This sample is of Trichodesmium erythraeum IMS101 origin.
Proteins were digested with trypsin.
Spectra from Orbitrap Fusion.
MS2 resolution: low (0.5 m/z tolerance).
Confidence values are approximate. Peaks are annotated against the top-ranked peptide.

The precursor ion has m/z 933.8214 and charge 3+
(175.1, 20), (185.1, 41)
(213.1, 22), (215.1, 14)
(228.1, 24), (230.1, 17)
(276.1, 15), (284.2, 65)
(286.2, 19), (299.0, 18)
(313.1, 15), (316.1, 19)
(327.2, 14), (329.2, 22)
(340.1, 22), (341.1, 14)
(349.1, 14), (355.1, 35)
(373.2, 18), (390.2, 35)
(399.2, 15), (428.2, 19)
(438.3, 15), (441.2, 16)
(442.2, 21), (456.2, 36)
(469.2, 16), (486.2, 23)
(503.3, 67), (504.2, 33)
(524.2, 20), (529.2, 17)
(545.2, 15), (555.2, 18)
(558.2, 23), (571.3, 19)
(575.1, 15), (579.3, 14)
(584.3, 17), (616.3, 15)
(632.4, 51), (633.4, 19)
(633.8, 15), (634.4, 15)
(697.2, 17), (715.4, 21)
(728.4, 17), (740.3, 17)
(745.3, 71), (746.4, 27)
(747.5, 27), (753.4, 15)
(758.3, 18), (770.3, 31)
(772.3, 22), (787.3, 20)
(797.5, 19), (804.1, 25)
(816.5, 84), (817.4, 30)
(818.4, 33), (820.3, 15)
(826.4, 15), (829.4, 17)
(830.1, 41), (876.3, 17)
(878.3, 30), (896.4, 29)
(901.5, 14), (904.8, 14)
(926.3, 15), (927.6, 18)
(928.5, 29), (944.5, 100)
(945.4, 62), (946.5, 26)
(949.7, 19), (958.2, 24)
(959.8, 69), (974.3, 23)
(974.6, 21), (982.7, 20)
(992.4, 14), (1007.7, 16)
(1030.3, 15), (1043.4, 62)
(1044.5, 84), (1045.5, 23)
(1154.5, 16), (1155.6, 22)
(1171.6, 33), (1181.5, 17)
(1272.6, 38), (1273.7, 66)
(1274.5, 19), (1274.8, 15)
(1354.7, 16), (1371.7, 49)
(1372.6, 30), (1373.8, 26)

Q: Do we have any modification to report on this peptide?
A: Modifications to report: none.

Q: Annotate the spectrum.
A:
* 175.1 = y1
* 276.1 = y2
* 390.2 = y3
* 503.3 = y4
* 632.4 = y5
* 745.3 = y6
* 816.5 = y7
* 944.5 = y8
* 1171.6 = y10
* 1272.6 = y11
* 1371.7 = y12
* 213.1 = b2
* 284.2 = b3
* 355.1 = b4
* 486.2 = b5
* 715.4 = b8
* 901.5 = b9
* 992.4 = b19^2
* 728.4 = y6-NH3
* 185.1 = a2
* 327.2 = a4
* 616.3 = a7
* 373.2 = y3-NH3 or y6^2
* 1043.4 = y9 or y18^2
* 633.4 = y5 13C
* 746.4 = y6 13C
* 817.4 = y7 13C
* 945.4 = y8 13C
* 1372.6 = y12 13C

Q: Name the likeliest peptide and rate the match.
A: VIAAMTGAWENQGVVTQVQALEINTR
Confidence: 0.99

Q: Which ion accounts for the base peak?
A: Ion y8 is the peak at m/z 944.5: the last 8 residues (QALEINTR), charge 1+.

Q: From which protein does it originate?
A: Homoserine kinase (thrB, Q117D0), residues 275 to 300.

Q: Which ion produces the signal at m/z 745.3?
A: m/z 745.3 is identified as y6, representing the last 6 residues (LEINTR), charge 1+.